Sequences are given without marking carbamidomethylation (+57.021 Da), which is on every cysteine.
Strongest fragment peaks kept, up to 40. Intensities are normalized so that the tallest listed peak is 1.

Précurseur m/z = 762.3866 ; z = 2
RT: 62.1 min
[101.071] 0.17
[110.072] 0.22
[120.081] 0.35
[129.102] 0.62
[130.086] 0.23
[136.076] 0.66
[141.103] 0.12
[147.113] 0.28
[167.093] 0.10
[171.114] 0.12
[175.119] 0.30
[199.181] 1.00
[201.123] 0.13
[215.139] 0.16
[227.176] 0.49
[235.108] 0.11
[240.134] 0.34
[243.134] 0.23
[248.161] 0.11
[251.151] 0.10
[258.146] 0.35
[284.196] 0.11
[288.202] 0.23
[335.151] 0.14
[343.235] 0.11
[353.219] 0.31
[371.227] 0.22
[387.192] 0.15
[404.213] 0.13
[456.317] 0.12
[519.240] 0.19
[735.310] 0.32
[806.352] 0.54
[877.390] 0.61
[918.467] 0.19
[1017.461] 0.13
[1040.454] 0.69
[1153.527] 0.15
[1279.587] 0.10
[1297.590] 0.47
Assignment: ILGSLYAASEDQEK - near certain, 99%
Modifications: none
Calculated mass: 1522.7515 Da
Mass error: +4.7 ppm
Intensity explained: 74%
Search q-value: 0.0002
From protein: RNA polymerase-associated protein CTR9 homolog (CTR9, Q6PD62)
Position in protein: 380-393
Protein's organism: Homo sapiens
Measured neutral mass: 1522.759 Da
Order not shown by the fragments: S9-E10, Q12-E13
Matched peaks:
101.071 → immonium Q
129.102 → y1-H2O
130.086 → y1-NH3
136.076 → immonium Y
147.113 → y1
171.114 → int. LG
199.181 → a2
201.123 → int. SL
227.176 → b2
235.108 → int. YA
258.146 → y2-H2O
284.196 → b3
343.235 → a4
353.219 → b4-H2O
371.227 → b4
387.192 → y3-NH3
404.213 → y3
519.240 → y4
735.310 → y6
806.352 → y7
877.390 → y8
1040.454 → y9
1153.527 → y10
1279.587 → y12-H2O
1297.590 → y12

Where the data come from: The study's record names Escherichia coli and Homo sapiens. Recorded for this sample: strain: HEK-293; material: cells; method: Q Exactive, data-dependent HCD, unlabeled. Peptides were generated by digestion with trypsin. Fragmentation: HCD.